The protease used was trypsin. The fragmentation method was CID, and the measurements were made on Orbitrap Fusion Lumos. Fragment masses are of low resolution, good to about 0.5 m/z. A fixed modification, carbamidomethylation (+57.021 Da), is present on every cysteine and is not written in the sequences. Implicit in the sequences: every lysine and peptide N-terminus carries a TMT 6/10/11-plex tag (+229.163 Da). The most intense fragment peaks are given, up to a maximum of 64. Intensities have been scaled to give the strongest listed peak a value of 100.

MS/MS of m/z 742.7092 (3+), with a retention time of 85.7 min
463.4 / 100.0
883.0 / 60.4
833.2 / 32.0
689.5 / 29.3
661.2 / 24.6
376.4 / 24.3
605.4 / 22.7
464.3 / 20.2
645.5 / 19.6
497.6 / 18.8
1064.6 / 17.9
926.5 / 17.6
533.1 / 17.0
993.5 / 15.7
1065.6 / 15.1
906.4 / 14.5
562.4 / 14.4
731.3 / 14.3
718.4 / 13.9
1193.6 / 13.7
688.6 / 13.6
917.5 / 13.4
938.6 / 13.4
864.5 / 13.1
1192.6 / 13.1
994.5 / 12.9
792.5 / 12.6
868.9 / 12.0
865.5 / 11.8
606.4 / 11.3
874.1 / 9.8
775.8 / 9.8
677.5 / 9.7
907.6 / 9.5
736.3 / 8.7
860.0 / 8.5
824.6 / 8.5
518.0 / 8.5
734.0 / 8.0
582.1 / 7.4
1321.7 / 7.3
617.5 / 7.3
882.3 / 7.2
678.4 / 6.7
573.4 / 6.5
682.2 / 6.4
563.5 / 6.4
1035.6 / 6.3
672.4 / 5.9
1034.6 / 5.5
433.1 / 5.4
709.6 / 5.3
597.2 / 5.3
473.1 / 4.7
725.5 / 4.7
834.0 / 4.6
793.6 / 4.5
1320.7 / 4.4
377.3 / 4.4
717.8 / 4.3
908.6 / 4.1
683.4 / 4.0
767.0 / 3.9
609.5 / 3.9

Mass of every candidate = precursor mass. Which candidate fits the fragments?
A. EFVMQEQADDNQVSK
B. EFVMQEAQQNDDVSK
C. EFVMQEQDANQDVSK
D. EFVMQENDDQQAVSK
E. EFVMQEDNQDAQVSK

Answer: B, EFVMQEAQQNDDVSK.

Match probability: 0.99
Fragment ions:
- y1, 376.4
- y1 isotope, 377.3
- y2, 463.4
- y2 isotope, 464.3
- y7^2, 518.0
- b7^2, 533.1
- y3, 562.4
- y3 isotope, 563.5
- y8^2, 582.1
- b3, 605.4
- b3 isotope, 606.4
- y9^2, 617.5
- b9^2, 661.2
- y4, 677.5
- y10^2, 682.2
- b4, 736.3
- b11^2, 775.8
- y5, 792.5
- y5 isotope, 793.6
- b12^2, 833.2
- b5, 864.5
- y6, 906.4
- y6 isotope, 907.6
- b6, 993.5
- y7, 1034.6
- b7, 1064.6
- b7 isotope, 1065.6
- b8, 1192.6
- b9, 1320.7